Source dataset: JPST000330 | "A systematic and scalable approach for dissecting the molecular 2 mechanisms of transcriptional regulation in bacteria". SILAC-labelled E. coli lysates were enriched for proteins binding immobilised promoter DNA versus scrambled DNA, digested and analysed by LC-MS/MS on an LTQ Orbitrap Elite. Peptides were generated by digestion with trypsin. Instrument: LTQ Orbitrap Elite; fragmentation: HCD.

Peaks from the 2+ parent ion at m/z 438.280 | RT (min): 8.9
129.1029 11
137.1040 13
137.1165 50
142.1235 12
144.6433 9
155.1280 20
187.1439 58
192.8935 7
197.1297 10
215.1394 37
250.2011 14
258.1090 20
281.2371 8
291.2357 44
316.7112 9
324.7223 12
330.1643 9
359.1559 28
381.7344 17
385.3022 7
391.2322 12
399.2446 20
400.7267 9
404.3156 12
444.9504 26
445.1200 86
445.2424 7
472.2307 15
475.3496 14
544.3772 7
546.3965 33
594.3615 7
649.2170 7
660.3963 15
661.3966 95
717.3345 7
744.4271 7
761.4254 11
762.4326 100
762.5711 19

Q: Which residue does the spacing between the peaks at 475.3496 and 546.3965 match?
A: The gap equals 71.0469 and corresponds to alanine (A), which has a residue mass of 71.0371.

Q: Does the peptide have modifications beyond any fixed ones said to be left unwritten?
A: Yes. To be listed: a heavy SILAC label on K7 and a heavy SILAC label on K8.

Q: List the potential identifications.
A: LTDAAIK[+8.0142]K[+8.0142] (confidence 99%)

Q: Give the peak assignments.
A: y1 = 155.1280; y2 = 291.2357; y3 = 404.3156; y4 = 475.3496; y5 = 546.3965; y6 = 661.3966; y7 2+ = 381.7344; b2 = 215.1394; b3 = 330.1643; b5 = 472.2307; y1-H2O = 137.1165; y7-H2O = 744.4271; b2-H2O = 197.1297; a2 = 187.1439; internal-IK[+8.0142] = 250.2011; internal-DAA = 258.1090; internal-TDAA = 359.1559